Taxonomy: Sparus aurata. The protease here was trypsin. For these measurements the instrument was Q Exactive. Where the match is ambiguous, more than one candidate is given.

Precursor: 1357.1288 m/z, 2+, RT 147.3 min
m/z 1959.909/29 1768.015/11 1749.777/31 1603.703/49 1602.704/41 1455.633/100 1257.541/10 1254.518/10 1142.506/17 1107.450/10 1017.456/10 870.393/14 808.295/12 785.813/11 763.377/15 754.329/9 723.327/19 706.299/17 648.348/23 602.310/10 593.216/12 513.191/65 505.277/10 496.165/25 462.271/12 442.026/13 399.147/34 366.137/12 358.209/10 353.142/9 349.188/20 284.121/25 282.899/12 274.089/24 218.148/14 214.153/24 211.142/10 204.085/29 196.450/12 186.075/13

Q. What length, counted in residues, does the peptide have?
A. 23 amino acid residues.

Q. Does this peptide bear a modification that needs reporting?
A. No modification to report.

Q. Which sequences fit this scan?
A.
- QIPADDNPIFFPTDSEYDWLMAK | very strong, 99%

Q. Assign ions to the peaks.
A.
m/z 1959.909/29[y16] 1768.015/11[unassigned] 1749.777/31[y14] 1603.703/49[y13 13C] 1602.704/41[y13] 1455.633/100[y12] 1257.541/10[y10] 1254.518/10[unassigned] 1142.506/17[y9] 1107.450/10[unassigned] 1017.456/10[unassigned] 870.393/14[unassigned] 808.295/12[unassigned] 785.813/11[unassigned] 763.377/15[y6] 754.329/9[b7] 723.327/19[unassigned] 706.299/17[unassigned] 648.348/23[y5] 602.310/10[unassigned] 593.216/12[unassigned] 513.191/65[internal-PADDN] 505.277/10[internal-PIFF] 496.165/25[unassigned] 462.271/12[y4] 442.026/13[unassigned] 399.147/34[internal-PADD] 366.137/12[unassigned] 358.209/10[internal-PIF] 353.142/9[unassigned] 349.188/20[y3] 284.121/25[internal-PAD] 282.899/12[unassigned] 274.089/24[unassigned] 218.148/14[y2] 214.153/24[a2] 211.142/10[internal-IP] 204.085/29[unassigned] 196.450/12[unassigned] 186.075/13[unassigned]

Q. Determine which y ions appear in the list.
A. y2, y3, y4, y5, y6, y9, y10, y12, y13, y14 and y16.

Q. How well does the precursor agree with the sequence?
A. Calc. m/z 1357.1282, error +0.5 ppm.

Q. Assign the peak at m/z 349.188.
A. The ion y3 gives the peak at m/z 349.188; it corresponds to the last 3 residues (MAK), charge 1+.